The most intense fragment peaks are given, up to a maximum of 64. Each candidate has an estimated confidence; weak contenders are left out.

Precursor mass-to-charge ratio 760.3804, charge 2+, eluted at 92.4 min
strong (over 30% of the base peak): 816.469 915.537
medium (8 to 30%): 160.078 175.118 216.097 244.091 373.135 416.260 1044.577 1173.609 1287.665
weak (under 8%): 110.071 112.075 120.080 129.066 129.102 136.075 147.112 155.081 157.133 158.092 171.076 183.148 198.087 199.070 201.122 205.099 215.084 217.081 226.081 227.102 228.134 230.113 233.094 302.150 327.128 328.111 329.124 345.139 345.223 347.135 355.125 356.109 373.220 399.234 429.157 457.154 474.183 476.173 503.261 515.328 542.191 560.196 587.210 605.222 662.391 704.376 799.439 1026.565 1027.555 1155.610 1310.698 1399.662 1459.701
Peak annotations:
  175.118 y1 +R
  345.223 y3 +GL
  416.260 y4 +A
  515.328 y5 +V
  662.391 y6 +F
  816.469 y8 +GP
  915.537 y9 +V
  1044.577 y10 +E
  1173.609 y11 +E
  1287.665 y12 +N
  233.094 b2 +MT
  347.135 b3 +N
  476.173 b4 +E
  605.222 b5 +E
  158.092 y1-NH3
  399.234 y4-NH3
  799.439 y8-NH3
  1026.565 y10-H2O
  1027.555 y10-NH3
  1155.610 y11-H2O
  215.084 b2-H2O
  329.124 b3-H2O
  587.210 b5-H2O
  205.099 a2
  129.066 internal-AG
  155.081 internal-GP
  198.087 internal-TN-H2O
  216.097 internal-TN
  226.081 internal-NE-H2O
  228.134 internal-VAG
  244.091 internal-NE
  302.150 internal-GPF
  327.128 internal-TNE-H2O
  345.139 internal-TNE
  355.125 internal-NEE-H2O
  373.135 internal-NEE
  474.183 internal-TNEE
  120.080 F immonium
Best hit: MTNEEVGPFVAGLR (confidence 99%)
PTMs: none | Monoisotopic mass: 1518.7501 Da | Backbone bonds with an ion: 10 of 13 | Protein: AUH (MEDL_12430, A0A8S3QPT5) | Order not shown by the fragments: M1-T2, G7-P8, G12-L13

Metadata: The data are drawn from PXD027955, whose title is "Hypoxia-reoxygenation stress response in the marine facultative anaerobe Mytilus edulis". Organism: Mytilus edulis. Cleaved with trypsin. Spectrometer: Q Exactive.